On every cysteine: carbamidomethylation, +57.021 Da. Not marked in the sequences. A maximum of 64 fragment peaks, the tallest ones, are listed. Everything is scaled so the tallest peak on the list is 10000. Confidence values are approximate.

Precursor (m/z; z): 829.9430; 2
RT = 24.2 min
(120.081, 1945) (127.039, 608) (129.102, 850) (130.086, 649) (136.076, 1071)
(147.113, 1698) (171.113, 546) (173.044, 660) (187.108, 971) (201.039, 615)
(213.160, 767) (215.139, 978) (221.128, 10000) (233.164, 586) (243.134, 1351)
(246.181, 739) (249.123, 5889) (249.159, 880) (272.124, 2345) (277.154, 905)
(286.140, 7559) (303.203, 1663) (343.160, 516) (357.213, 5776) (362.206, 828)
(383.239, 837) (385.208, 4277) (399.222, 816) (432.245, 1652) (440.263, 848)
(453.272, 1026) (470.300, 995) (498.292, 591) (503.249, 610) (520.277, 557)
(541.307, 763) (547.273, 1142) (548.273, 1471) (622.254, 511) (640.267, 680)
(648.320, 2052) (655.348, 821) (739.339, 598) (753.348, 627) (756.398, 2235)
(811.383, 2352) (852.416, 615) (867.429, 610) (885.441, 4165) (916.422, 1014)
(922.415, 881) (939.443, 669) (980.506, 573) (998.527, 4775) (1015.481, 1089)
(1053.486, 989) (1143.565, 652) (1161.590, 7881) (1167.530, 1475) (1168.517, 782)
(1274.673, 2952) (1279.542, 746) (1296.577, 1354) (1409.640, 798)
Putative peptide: IGDVIYIETNTGHVK (confidence 99%)
Modifications: none
Molecular formula: C74H119N19O24
Calculated mass: 1657.8675 Da
Intensity explained: 54%
Cleavages seen: 13 of 14
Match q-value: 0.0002
Protein's organism: Plasmodium falciparum
Order not shown by the fragments: I1-G2
Interpreted peaks:
m/z 147.11: y1+
m/z 246.18: y2+
m/z 383.24: y3+
m/z 440.26: y4+
m/z 541.31: y5+
m/z 655.35: y6+
m/z 756.40: y7+
m/z 885.44: y8+
m/z 998.53: y9+
m/z 1161.59: y10+
m/z 1274.67: y11+
m/z 171.11: b2+
m/z 286.14: b3+
m/z 385.21: b4+
m/z 498.29: b5+
m/z 129.10: y1-H2O+
m/z 130.09: y1-NH3+
m/z 867.43: y8-H2O+
m/z 980.51: y9-H2O+
m/z 357.21: a4+
m/z 470.30: a5+
m/z 213.16: VI internal
m/z 215.14: IE-CO internal
m/z 243.13: IE internal
m/z 249.16: IY-CO internal
m/z 272.12: GDV internal
m/z 277.15: IY internal
m/z 136.08: imm Y

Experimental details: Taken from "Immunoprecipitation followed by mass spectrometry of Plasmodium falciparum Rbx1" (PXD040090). The sample is from Plasmodium falciparum 3D7. Conditions of this sample: genotype: episomal PfRbx1-myc expression; treatment: Myc-Trap immunoprecipitation; extract: anti-Myc immunoprecipitate eluate. The proteins underwent trypsin digestion. Spectra from Q Exactive HF, fragmentation method HCD.